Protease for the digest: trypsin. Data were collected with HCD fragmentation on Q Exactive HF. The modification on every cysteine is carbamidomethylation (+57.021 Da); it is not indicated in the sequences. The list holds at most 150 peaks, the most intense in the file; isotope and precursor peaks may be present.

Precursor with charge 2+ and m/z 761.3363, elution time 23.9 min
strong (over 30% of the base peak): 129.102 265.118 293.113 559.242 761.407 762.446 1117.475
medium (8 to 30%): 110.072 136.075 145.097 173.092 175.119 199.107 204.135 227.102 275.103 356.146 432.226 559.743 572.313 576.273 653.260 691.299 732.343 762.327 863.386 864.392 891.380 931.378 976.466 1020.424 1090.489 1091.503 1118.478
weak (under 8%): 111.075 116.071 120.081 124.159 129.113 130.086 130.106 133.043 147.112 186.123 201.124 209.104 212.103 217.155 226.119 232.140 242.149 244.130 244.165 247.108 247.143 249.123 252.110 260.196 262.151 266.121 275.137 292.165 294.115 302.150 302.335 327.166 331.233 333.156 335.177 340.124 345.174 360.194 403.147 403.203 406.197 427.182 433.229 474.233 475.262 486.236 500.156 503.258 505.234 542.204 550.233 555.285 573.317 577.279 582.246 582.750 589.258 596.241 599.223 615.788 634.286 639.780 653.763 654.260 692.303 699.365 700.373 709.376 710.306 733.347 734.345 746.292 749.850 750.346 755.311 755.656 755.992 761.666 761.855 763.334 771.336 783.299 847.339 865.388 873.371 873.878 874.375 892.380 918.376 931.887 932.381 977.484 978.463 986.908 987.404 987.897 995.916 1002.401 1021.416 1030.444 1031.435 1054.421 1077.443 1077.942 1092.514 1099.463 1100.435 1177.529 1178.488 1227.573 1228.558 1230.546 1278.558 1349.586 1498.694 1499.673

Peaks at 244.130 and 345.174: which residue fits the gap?
Taking the difference yields 101.044, in agreement with threonine (T), residue mass 101.048.

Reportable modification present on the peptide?
None to report.

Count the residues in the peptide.
It has 14 residues.

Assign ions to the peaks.
110.072 -> Imm-H | 111.075 -> Imm-H iso1 | 120.081 -> Imm-F | 129.102 -> y1-H2O | 130.086 -> y1-NH3 | 130.106 -> y1-H2O iso1 | 133.043 -> Imm-C(cam) | 145.097 -> a2 | 147.112 -> y1 | 173.092 -> b2 | 186.123 -> y2-H2O | 204.135 -> y2 | 226.119 -> b3-H2O | 244.130 -> b3 | 327.166 -> b4-H2O | 335.177 -> y3 | 345.174 -> b4 | 432.226 -> y4 | 433.229 -> y4 iso1 | 474.233 -> b5-H2O | 589.258 -> y10++ | 634.286 -> y6 | 639.780 -> y11++ | 771.336 -> y7 | 931.378 -> y8 | 932.381 -> y8 iso1 | 1030.444 -> y9 | 1177.529 -> y10 | 1278.558 -> y11 | 1349.586 -> y12

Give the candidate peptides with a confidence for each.
TAATFVCHSDPMGK (confidence 90%)

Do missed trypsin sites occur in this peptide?
Missed cleavages: none.